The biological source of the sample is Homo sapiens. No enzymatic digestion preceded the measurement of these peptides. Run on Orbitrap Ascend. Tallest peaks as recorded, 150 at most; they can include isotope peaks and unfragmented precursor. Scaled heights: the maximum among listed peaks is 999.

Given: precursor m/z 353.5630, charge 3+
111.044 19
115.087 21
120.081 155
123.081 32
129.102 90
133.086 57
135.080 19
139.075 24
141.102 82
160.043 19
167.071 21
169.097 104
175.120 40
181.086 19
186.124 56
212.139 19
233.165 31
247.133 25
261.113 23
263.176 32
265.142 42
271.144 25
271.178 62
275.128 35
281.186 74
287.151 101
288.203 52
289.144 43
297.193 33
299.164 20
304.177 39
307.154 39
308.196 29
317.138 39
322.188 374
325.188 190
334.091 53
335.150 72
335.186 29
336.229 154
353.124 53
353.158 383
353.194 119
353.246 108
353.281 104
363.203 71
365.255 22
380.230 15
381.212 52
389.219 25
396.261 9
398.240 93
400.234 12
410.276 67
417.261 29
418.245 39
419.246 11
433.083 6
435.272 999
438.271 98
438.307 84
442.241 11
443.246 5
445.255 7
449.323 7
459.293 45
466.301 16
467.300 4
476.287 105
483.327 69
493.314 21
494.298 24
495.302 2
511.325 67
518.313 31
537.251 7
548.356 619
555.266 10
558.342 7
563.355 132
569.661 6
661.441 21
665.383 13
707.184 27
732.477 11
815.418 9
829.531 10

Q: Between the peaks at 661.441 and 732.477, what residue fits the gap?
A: Between the peaks lies a gap of 71.036, matching alanine (A), for which the residue mass is 71.037.

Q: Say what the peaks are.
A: y2 +RI = 288.203; y3 +F = 435.272; y4 +I = 548.356; y5 +I = 661.441; y6 +A = 732.477; y7 +P = 829.531; b4 = 398.240; b5 +I = 511.325; y2-NH3 = 271.178; y3-H2O = 417.261; y3-NH3 = 418.245; b2-H2O = 212.139; b4-H2O = 380.230; b4-NH3 = 381.212; b5-H2O = 493.314; b5-NH3 = 494.298; a5 = 483.327; int. PA-CO = 141.102; int. PA = 169.097; int. KPA = 297.193; int. FR = 304.177; int. KPAI = 410.276; Imm-F = 120.081; b5-NH3 iso1 = 495.302

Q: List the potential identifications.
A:
1. TKPAIIFRI (prob. 99%)
Another precursor seems to contribute: KVPAFVRMI (3+, m/z 354.22): b4 = 396.261; y3 = 419.246; y4 = 518.313; y5 = 665.383